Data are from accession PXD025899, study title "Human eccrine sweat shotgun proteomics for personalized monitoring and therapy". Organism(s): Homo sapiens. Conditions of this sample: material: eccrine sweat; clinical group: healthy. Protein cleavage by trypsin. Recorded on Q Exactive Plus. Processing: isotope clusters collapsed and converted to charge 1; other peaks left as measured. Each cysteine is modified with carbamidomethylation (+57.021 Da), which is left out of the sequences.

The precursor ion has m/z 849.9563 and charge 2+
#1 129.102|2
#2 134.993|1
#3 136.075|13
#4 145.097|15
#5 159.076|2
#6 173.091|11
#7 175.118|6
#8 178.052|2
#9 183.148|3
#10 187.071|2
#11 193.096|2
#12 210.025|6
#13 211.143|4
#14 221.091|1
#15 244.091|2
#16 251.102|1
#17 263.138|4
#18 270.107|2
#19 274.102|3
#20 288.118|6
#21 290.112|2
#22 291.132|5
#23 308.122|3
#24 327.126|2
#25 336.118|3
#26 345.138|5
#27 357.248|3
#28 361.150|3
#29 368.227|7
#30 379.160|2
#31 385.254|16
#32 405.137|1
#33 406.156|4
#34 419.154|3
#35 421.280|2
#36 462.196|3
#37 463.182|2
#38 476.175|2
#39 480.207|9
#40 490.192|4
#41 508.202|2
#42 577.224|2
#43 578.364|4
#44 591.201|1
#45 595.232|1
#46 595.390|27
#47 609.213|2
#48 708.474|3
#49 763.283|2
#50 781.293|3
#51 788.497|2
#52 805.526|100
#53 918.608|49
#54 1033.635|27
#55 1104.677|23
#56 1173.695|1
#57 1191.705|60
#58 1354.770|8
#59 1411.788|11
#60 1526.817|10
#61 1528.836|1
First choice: TADGYSADLPLPLPIR
Confidence: 0.99
Modifications: none
Molecular formula: C77H123N19O24
Theoretical neutral mass: 1697.8988 Da
Explained intensity: 91%
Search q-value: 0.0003
Protein: Desmocollin-3 (DSC3, Q14574)
Location: 217-232
Taxon: Homo sapiens
Cleavage: one end was not made by the enzyme
Ions assigned: 136.075 [immonium Y] | 145.097 [a2+] | 159.076 [internal SA] | 173.091 [b2+] | 175.118 [y1+] | 183.148 [internal LP-CO] | 187.071 [internal AD] | 193.096 [internal GY-CO] | 211.143 [internal LP] | 221.091 [internal GY] | 244.091 [internal ADG] | 251.102 [internal YS] | 270.107 [b3-H2O+] | 274.102 [internal SAD] | 288.118 [b3+] | 290.112 [internal GYS-H2O] | 308.122 [internal GYS] | 327.126 [b4-H2O+] | 336.118 [internal DGY] | 345.138 [b4+] | 368.227 [y3-NH3+] | 379.160 [internal GYSA] | 385.254 [y3+] | 421.280 [internal LPLP] | 480.207 [a5+] | 490.192 [b5-H2O+] | 508.202 [b5+] | 577.224 [b6-H2O+] | 578.364 [y5-NH3+] | 595.232 [b6+] | 595.390 [y5+] | 708.474 [y6+] | 763.283 [b8-H2O+] | 781.293 [b8+] | 788.497 [y7-NH3+] | 805.526 [y7+] | 918.608 [y8+] | 1033.635 [y9+] | 1104.677 [y10+] | 1173.695 [y11-H2O+] | 1191.705 [y11+] | 1354.770 [y12+] | 1411.788 [y13+] | 1526.817 [y14+]